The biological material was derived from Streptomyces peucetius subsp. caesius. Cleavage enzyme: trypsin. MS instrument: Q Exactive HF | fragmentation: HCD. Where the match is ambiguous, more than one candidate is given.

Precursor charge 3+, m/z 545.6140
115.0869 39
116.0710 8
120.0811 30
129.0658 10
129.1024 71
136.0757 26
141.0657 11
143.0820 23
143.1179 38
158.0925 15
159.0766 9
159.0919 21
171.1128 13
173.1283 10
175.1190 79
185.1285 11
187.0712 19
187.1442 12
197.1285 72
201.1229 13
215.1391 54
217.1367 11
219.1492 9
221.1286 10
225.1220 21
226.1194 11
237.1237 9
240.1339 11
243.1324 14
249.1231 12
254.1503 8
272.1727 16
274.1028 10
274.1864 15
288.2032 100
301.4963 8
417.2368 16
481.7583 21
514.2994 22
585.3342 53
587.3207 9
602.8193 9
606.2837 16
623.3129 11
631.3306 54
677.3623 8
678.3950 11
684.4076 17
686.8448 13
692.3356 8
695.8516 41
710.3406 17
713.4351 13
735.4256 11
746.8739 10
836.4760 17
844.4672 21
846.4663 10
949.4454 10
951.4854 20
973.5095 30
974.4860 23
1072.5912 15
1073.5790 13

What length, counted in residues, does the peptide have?
A total of 15 residues.

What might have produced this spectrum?
AAGDTFVEMKPAELR
ID confidence: 0.98

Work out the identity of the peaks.
175.1190: y1 +R, 288.2032: y2 +L, 585.3342: y5 +PAE, 713.4351: y6 +K, 844.4672: y7 +M, 973.5095: y8 +E, 1072.5912: y9 +V, 746.8739: y13++, 143.0820: b2 +AA, 158.0925: y1-NH3, 115.0869: a2, 274.1028: internal GDT, 120.0811: Imm-F